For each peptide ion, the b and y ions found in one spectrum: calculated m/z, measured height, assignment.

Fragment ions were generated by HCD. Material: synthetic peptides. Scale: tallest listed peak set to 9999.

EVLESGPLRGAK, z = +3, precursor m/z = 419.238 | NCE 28
147.113/800[y(1)] 216.140/200[y(4)++] 229.118/700[b(2)] 275.171/200[y(3)] 321.208/1300[y(6)++]
349.719/2400[y(7)++] 393.235/9999[y(8)++] 431.272/200[y(4)] 457.756/6498[y(9)++] 514.298/5297[y(10)++]
544.357/200[y(5)] 563.833/200[y(11)++] 641.409/600[y(6)] 698.431/600[y(7)] 785.463/1600[y(8)]
914.505/300[y(9)]

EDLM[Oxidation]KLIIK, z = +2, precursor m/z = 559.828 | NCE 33
147.113/9999[y(1)] 245.077/2900[b(2)] 260.197/5400[y(2)] 358.161/1200[b(3)] 373.281/1899[y(3)]
373.691/200[b(6)++] 381.251/700[y(6)++] 437.793/3100[y(7)++] 486.365/1899[y(4)] 495.307/1800[y(8)++]
505.196/800[b(4)] 614.460/3100[y(5)] 633.291/700[b(5)] 746.375/2900[b(6)] 761.495/2199[y(6)]
859.459/2300[b(7)] 874.579/700[y(7)] 972.543/600[b(8)] 989.606/200[y(8)]

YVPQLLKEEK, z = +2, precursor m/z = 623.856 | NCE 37
147.113/2800[y(1)] 263.139/1899[b(2)] 276.155/1700[y(2)] 405.198/1600[y(3)] 444.263/700[y(7)++]
492.790/9999[y(8)++] 533.293/3401[y(4)] 646.377/3200[y(5)] 759.461/6401[y(6)] 887.520/2099[y(7)]
984.572/6401[y(8)]

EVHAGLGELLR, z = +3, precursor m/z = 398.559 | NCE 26
175.119/2199[y(1)] 201.147/1100[y(3)++] 265.668/100[y(4)++] 288.203/5800[y(2)] 294.179/300[y(5)++]
366.177/500[b(3)] 401.287/9999[y(3)] 437.214/400[b(4)] 483.280/400[y(9)++] 494.236/2400[b(5)]
530.330/2900[y(4)] 587.351/5698[y(5)] 607.320/1100[b(6)] 664.341/1600[b(7)] 793.384/1500[b(8)]
828.494/100[y(8)]

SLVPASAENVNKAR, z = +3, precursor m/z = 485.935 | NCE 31
175.119/500[y(1)] 201.123/4899[b(2)] 246.156/300[y(2)] 300.192/700[b(3)] 351.206/100[y(6)++]
374.251/200[y(3)] 415.728/200[y(7)++] 451.246/400[y(8)++] 488.294/700[y(4)] 494.762/2099[y(9)++]
530.281/1899[y(10)++] 578.807/9999[y(11)++] 587.362/400[y(5)] 628.341/1200[y(12)++] 701.405/700[y(6)]
830.448/600[y(7)] 901.485/500[y(8)] 988.517/1100[y(9)] 1059.554/600[y(10)]

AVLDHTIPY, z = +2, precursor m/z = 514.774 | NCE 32
171.113/600[b(2)] 182.081/500[y(1)] 279.134/9999[y(2)] 536.283/900[b(5)] 637.330/2600[b(6)]
750.414/1300[b(7)]

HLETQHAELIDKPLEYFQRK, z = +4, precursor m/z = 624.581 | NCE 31
147.113/5478[y(1)] 251.150/5478[b(2)] 373.683/9999[b(6)++] 409.201/4047[b(7)++] 473.723/6664[b(8)++]
504.932/1904[b(13)+++] 530.265/4760[b(9)++] 540.795/5712[y(8)++] 578.341/1666[y(4)] 586.807/2380[b(10)++]
604.843/4760[y(9)++] 609.299/5952[b(5)] 629.676/1666[y(15)+++] 644.320/4047[b(11)++] 662.356/1666[y(10)++]
708.367/1428[b(12)++] 718.898/3095[y(11)++] 741.404/6904[y(5)] 746.358/1190[b(6)] 749.059/2856[y(18)+++]
775.440/1666[y(12)++] 786.753/1904[y(19)+++] 839.962/5000[y(13)++] 870.447/5478[y(6)] 875.480/5000[y(14)++]
983.531/1666[y(7)] 1080.584/5239[y(8)]